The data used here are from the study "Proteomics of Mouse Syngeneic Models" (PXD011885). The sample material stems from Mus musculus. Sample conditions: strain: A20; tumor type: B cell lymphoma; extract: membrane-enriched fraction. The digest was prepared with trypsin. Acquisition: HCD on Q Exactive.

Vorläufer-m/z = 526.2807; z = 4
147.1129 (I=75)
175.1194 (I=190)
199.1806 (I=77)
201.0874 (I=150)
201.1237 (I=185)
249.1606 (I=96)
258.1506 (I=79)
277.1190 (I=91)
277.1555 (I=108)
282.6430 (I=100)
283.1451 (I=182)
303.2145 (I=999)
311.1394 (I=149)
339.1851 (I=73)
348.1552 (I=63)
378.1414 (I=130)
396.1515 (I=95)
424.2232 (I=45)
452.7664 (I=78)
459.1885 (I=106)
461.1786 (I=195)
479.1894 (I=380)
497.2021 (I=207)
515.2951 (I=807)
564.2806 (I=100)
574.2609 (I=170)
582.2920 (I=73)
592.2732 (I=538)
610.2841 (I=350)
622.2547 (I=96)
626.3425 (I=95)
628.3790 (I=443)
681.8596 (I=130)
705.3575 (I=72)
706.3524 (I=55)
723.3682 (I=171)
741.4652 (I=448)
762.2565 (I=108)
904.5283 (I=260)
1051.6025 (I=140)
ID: EEHTIIQAEFYLLPDKR (99%)
PTMs: none
Chemical formula: C96H148N24O29
Calculated mass: 2101.0844 Da
Mass error: +4.4 ppm
Explained intensity: 83%
Bonds covered: 12 of 16
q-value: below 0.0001
Measured neutral mass: 2101.094 Da
Order not fixed by the main ion series: E1-H3, A8-E9, P14-D15
Annotation:
147.1129 (I=75) = unknown
175.1194 (I=190) = y(1)+
199.1806 (I=77) = unknown
201.0874 (I=150) = int. AE
201.1237 (I=185) = unknown
249.1606 (I=96) = int. YL-CO
258.1506 (I=79) = y(4)++
277.1190 (I=91) = int. EF
277.1555 (I=108) = int. YL
282.6430 (I=100) = unknown
283.1451 (I=182) = int. FY-CO
303.2145 (I=999) = y(2)+
311.1394 (I=149) = int. FY
339.1851 (I=73) = unknown
348.1552 (I=63) = int. AEF
378.1414 (I=130) = b(3)-H2O+
396.1515 (I=95) = b(3)+
424.2232 (I=45) = int. FYL
452.7664 (I=78) = y(7)++
459.1885 (I=106) = unknown
461.1786 (I=195) = unknown
479.1894 (I=380) = b(4)-H2O+
497.2021 (I=207) = b(4)+
515.2951 (I=807) = y(4)+
564.2806 (I=100) = unknown
574.2609 (I=170) = unknown
582.2920 (I=73) = a(5)+
592.2732 (I=538) = b(5)-H2O+
610.2841 (I=350) = b(5)+
622.2547 (I=96) = unknown
626.3425 (I=95) = y(10)++
628.3790 (I=443) = y(5)+
681.8596 (I=130) = y(11)-NH3++
705.3575 (I=72) = b(6)-H2O+
706.3524 (I=55) = unknown
723.3682 (I=171) = b(6)+
741.4652 (I=448) = y(6)+
762.2565 (I=108) = unknown
904.5283 (I=260) = y(7)+
1051.6025 (I=140) = y(8)+